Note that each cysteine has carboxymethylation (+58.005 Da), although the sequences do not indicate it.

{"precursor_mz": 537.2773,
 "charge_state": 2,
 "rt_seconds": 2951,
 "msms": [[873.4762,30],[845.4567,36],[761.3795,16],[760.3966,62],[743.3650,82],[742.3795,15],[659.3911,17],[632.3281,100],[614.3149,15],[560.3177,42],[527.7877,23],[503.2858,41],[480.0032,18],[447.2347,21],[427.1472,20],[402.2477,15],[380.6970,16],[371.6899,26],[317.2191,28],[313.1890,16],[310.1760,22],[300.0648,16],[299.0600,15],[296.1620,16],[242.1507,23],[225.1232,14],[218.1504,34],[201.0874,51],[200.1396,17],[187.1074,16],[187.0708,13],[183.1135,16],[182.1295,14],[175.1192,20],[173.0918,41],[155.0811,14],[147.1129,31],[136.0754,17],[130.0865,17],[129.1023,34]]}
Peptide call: EALQEADVAK (very high, 99%)
Formula: C45H76N12O18
Precursor mass error: -0.0 ppm
Bond coverage: 7 of 9
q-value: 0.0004
Observed mass: 1072.540 Da
Order taken from the database: E1-A2, A6-D7
Explained peaks: 129.1023: y(1)-H2O | 130.0865: y(1)-NH3 | 147.1129: y(1) | 173.0918: a(2) | 187.0708: internal AD | 200.1396: y(2)-H2O | 201.0874: b(2) | 218.1504: y(2) | 242.1507: internal LQ | 296.1620: b(3)-H2O | 313.1890: internal ALQ | 317.2191: y(3) | 371.6899: y(7)-H2O++ | 380.6970: y(7)++ | 503.2858: y(5) | 614.3149: y(6)-H2O | 632.3281: y(6) | 742.3795: y(7)-H2O | 743.3650: y(7)-NH3 | 760.3966: y(7) | 873.4762: y(8)

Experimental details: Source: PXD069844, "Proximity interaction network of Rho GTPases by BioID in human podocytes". The analysed material came from Homo sapiens. Conditions of this sample: material: immortalized podocytes, streptavidin pulldown. Digestion protease: trypsin. The instrument in this experiment was Orbitrap Fusion.